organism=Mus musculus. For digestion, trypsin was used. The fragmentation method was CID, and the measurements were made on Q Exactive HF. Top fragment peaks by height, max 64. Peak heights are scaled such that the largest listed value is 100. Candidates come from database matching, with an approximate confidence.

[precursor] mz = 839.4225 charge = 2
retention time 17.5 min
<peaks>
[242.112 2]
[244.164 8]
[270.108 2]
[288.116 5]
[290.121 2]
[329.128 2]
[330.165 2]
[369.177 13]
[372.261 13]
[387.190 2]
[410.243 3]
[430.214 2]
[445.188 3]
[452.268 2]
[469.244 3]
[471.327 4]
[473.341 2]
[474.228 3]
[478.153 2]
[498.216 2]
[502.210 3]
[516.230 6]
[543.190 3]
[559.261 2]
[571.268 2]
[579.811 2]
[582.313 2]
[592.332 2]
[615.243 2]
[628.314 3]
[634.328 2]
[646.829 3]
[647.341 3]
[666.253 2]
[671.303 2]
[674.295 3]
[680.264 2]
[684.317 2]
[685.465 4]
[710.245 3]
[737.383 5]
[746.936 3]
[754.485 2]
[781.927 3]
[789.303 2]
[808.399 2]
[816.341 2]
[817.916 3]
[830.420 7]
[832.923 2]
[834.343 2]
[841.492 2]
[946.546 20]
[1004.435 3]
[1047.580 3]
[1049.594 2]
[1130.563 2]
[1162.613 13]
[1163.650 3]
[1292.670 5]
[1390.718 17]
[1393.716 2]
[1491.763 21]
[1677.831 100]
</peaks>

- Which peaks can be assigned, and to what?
  y2 +PK at 244.164 | y3 +K at 372.261 | y4 +V at 471.327 | y6 +TI at 685.465 | y8 +TC[Carbamidomethyl] at 946.546 | y9 +T at 1047.580 | y10 +D at 1162.613 | y12 +VE at 1390.718 | y13 +T at 1491.763 | b3 +DAT at 288.116 | b4 +V at 387.190 | b5 +E at 516.230 | y13-H2O²⁺ at 737.383 | b3-H2O at 270.108 | b4-H2O at 369.177 | b5-H2O at 498.216 | prec-H2O²⁺ at 830.420 | prec at 1677.831 | internal TVE at 330.165 | internal TVED at 445.188

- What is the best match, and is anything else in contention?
  1. DATVEDTTC[Carbamidomethyl]TIVKPK [secure, 99%]

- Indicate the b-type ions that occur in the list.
  b3, b4 and b5.

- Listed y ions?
  y2, y3, y4, y6, y8, y9, y10, y12 and y13.